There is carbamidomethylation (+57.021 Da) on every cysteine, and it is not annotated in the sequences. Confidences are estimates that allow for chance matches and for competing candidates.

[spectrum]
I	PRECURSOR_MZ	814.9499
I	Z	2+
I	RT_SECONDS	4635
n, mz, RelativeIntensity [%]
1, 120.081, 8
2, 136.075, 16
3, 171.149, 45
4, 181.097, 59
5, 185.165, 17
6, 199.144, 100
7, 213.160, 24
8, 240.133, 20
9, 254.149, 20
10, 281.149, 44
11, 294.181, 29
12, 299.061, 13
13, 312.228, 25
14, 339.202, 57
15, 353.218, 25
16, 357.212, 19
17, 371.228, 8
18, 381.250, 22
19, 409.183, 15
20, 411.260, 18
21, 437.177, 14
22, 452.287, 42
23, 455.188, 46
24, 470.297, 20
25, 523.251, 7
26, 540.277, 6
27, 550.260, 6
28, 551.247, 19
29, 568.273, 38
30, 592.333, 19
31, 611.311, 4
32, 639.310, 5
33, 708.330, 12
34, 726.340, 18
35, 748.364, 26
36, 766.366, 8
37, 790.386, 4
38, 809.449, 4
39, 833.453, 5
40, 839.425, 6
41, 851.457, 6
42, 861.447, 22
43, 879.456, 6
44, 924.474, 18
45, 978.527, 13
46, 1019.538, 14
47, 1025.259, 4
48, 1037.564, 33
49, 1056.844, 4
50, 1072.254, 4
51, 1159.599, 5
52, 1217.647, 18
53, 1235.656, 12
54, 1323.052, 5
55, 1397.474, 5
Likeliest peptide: VVISAPAGNDLPTIVY
Confidence in the match: 99%
Other possibilities: none close
Modified residues: none; Calculated monoisotopic mass: 1627.8821 Da; Precursor mass error: +1.9 ppm; Share of listed intensity explained: 56%; Bonds covered: 8 of 15; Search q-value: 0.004; Neutral mass: 1627.885 Da; Specificity: one end was not made by the enzyme
Peak identities: Y immonium = 136.075 | a2 = 171.149 | internal VI-28 = 185.165 | b2 = 199.144 | internal VI = 213.160 | internal APA = 240.133 | y2 = 281.149 | b3 = 312.228 | internal VISA = 371.228 | b4-18 = 381.250 | internal PTIV = 411.260 | b5-18 = 452.287 | internal PAGND = 455.188 | b5 = 470.297 | internal PAGNDL = 568.273 | y5 = 592.333 | b9 = 809.449 | b10 = 924.474 | b11 = 1037.564 | y11 = 1159.599 | b13-18 = 1217.647 | b13 = 1235.656

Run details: Digestion was done with trypsin. For these measurements the instrument was Q Exactive HF.